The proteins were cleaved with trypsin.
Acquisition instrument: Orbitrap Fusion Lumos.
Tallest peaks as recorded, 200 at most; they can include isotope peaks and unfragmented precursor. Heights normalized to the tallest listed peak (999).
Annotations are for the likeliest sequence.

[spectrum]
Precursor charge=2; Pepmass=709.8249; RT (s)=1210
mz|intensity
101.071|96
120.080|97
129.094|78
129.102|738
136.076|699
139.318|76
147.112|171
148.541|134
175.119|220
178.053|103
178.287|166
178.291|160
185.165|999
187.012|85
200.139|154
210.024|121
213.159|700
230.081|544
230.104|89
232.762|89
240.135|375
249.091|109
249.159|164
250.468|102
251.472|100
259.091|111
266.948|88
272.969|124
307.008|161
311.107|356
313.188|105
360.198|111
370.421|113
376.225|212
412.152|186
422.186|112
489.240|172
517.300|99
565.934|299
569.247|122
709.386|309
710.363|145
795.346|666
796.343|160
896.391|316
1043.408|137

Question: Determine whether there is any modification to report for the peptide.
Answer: Yes, this peptide has oxidation on M4 and carbamidomethylation on C9.

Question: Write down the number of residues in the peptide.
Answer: Number of residues: 11.

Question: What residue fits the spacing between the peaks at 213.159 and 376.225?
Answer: The difference is 163.066, which corresponds to tyrosine (Y), residue mass 163.063.

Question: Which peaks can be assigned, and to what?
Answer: 175.119 y1 +R, 422.186 y3 +C[+57.0215]S, 569.247 y4 +F, 795.346 y6 +PE, 896.391 y7 +T, 1043.408 y8 +M[+15.9949], 213.159 b2 +VI, 376.225 b3 +Y, 185.165 a2, 249.091 internal-M[+15.9949]T, 311.107 internal-YM[+15.9949], 412.152 internal-YM[+15.9949]T, 120.080 Imm-F, 136.076 Imm-Y, 796.343 y6 isotope

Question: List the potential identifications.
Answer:
* VIYM[+15.9949]TPEFC[+57.0215]SR, probability 99%

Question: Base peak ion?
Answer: The ion observed at m/z 185.165 is a2. It represents the first 2 residues (VI), charge 1+, minus CO.

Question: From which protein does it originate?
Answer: Bifunctional 3'-5' exonuclease/ATP-dependent helicase WRN (wrn, O93530), residues 579 to 589; the same sequence is also encoded elsewhere (other genes: 2).